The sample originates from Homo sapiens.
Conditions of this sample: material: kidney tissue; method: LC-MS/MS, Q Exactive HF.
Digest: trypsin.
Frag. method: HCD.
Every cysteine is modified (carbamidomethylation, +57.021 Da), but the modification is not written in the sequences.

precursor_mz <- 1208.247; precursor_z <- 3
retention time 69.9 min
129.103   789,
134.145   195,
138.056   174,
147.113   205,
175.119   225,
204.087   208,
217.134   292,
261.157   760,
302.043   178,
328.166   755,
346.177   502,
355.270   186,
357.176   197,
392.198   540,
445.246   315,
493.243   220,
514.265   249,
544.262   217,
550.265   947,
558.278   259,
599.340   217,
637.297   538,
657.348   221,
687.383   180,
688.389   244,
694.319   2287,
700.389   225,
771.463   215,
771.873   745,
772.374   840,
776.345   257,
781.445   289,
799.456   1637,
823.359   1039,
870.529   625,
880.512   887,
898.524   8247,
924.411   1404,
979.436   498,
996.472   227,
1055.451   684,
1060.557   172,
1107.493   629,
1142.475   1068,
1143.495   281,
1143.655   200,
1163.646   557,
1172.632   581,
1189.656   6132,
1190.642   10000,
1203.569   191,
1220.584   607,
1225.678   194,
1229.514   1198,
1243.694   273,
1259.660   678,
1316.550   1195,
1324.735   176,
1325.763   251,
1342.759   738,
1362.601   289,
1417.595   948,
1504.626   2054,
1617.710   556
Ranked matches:
- KIIEDTVVPFTVSSSSADQLSTSSSMTEGSGTMNK as its M+1 isotope - 0.90
PTMs: none
Chemical formula: C150H249N39O60S2
Explained intensity: 56%
Bonds covered: 23 of 34
From protein: LIM and calponin homology domains-containing protein 1 (LIMCH1, Q9UPQ0)
Location: 823-857
Protein's organism: Homo sapiens
Residues the ladder does not order: K1-I3, E4-D5, P9-T11, S13-Q19
Explained peaks:
  898.524 b8
  694.319 y7
  1504.626 y15
  799.456 b7
  924.411 y9
  1229.514 y12
  1316.550 y13
  1142.475 y11
  823.359 y8
  1417.595 y14
  550.265 y5
  880.512 b8-H2O
  129.103 y1-H2O
  261.157 y2
  328.166 internal PFT-H2O
  1342.759 b12
  1055.451 y10
  870.529 a8
  1617.710 y16
  392.198 y3
  637.297 y6
  346.177 internal PFT
  445.246 internal VPFT
  1362.601 y27++
  781.445 b7-H2O
  1243.694 b11
  700.389 b6
  493.243 y4
  599.340 b5
  771.463 a7
  147.113 y1
  357.176 internal DQL
  1225.678 b11-H2O
  355.270 b3